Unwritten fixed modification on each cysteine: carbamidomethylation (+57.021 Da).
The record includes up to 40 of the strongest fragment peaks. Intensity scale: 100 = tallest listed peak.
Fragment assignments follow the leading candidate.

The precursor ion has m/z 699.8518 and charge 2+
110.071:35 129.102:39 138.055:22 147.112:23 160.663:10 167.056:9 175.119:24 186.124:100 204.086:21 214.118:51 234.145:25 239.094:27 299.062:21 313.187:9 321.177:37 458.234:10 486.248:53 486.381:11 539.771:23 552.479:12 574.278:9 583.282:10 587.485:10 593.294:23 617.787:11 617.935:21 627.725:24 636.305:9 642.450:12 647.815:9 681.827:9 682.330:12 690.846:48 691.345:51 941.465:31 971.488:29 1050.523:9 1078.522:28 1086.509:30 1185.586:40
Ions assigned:
imm H	110.071
y1-H2O	129.102
y1	147.112
a2	186.124
b2	214.118
y2	234.145
b3	313.187
y3	321.177
y4	458.234
y8 2+	486.248
b9 2+	539.771
b10-H2O 2+	574.278
b10 2+	583.282
y10 2+	593.294
b11-H2O 2+	617.787
precursor-H2O 2+	690.846
precursor-NH3 2+	691.345
b8	941.465
y8	971.488
a9	1050.523
b9	1078.522
y9	1086.509
y10	1185.586
Peptide call: NVVDVREEHSSK, probability 99%
Molecular formula: C57H95N19O22
Mass error: -0.6 ppm
Matched intensity: 73%
Protein match: Semenogelin-2 (SEMG2, Q02383)
Residues: 222-233
Observed mass: 1397.689 Da
Order not fixed by the main ion series: N1-V2, V5-E8

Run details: The biological source of the sample is Homo sapiens. Conditions of this sample: material: ejaculated spermatozoa. Fragmentation: HCD.